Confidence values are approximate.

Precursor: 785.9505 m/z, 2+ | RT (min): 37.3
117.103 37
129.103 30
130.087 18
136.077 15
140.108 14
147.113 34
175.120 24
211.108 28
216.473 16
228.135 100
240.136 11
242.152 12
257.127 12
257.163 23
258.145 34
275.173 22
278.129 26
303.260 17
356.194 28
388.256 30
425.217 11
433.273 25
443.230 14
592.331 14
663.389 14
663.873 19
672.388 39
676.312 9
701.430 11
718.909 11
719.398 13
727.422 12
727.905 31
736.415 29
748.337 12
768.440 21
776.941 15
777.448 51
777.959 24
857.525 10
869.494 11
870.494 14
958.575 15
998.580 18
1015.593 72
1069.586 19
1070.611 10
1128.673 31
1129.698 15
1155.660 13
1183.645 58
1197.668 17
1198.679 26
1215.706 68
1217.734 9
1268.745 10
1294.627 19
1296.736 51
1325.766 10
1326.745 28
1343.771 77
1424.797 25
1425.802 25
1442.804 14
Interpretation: VQQSLGTRK[Propionyl]ELQK
Certainty: 90%
Modified residues: propionylation on K9; Molecular formula: C67H119N21O22; Calculated mass: 1569.8839 Da; Precursor mass error: +1.6 ppm; Share of listed intensity explained: 75%; Backbone bonds with an ion: 11 of 12; Protein match: eIF5-mimic protein 1 (BZW2, Q9Y6E2); Location: 248-260; Organism: Homo sapiens; Stretches of unproven order: K9-E10
Peak identities: 129.103 y(1)-H2O | 130.087 y(1)-NH3 | 147.113 y(1) | 211.108 b(2)-NH3 | 228.135 b(2) | 242.152 int(LQ) | 257.127 int(QQ) | 257.163 y(2)-H2O | 258.145 y(2)-NH3 | 275.173 y(2) | 356.194 b(3) | 388.256 y(3) | 425.217 b(4)-H2O | 443.230 b(4) | 592.331 b(10)++ | 663.389 y(11)-H2O++ | 663.873 y(11)-NH3++ | 672.388 y(11)++ | 701.430 y(5) | 727.422 y(12)-H2O++ | 727.905 y(12)-NH3++ | 736.415 y(12)++ | 776.941 prec-H2O++ | 777.448 prec-NH3++ | 857.525 y(6) | 870.494 b(8) | 958.575 y(7) | 998.580 y(8)-NH3 | 1015.593 y(8) | 1128.673 y(9) | 1155.660 a(10) | 1183.645 b(10) | 1198.679 y(10)-NH3 | 1215.706 y(10) | 1268.745 a(11) | 1296.736 b(11) | 1325.766 y(11)-H2O | 1326.745 y(11)-NH3 | 1343.771 y(11) | 1424.797 b(12) | 1425.802 b(12) isotope

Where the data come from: The sample is from Homo sapiens. Sample details: strain: U2OS; material: cells (histone gel bands from total extract). Proteolysis was carried out with trypsin. Acquired on Q Exactive HF with HCD.